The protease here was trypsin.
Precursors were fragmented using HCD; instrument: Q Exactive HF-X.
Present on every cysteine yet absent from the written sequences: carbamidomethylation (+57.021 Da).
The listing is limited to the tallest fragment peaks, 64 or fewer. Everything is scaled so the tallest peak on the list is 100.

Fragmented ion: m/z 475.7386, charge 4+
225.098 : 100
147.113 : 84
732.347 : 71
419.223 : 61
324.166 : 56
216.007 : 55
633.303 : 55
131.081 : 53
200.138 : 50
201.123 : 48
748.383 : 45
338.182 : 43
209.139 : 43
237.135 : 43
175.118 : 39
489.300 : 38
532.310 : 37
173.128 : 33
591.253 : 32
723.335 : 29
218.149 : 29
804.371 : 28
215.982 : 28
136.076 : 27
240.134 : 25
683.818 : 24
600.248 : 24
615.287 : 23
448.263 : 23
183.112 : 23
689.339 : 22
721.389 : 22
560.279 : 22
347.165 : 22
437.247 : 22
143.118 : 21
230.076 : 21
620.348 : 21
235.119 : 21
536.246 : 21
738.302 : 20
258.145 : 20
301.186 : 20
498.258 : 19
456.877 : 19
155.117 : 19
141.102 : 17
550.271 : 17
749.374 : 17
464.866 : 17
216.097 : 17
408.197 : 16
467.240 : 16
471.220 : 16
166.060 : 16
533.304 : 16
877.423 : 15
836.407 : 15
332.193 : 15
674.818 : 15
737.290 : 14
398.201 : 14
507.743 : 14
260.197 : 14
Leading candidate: LSHVPHSAGHESELSGQK
Match probability: 0.99
Alternative assignments: none
Modified residues: none
Molecular formula: C80H126N26O28
Theoretical neutral mass: 1898.9235 Da
Share of listed intensity explained: 39%
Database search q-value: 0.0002
Precursor neutral mass: 1898.925 Da
Residues the ladder does not order: L1-S2, S7-G9, S12-E13, G16-Q17
Labelled peaks:
y1: 147.11
y3: 332.19
y4: 419.22
y5: 532.31
y7: 748.38
y8: 877.42
y9++: 507.74
y12++: 615.29
y13++: 683.82
y14++: 732.35
b2: 201.12
b3: 338.18
b4: 437.25
b13+++: 456.88
y2-NH3: 258.15
y13-H2O++: 674.82
y14-H2O++: 723.34
b2-H2O: 183.11
b16-H2O++: 804.37
a2: 173.13
internal SAG: 216.10
internal SHV: 324.17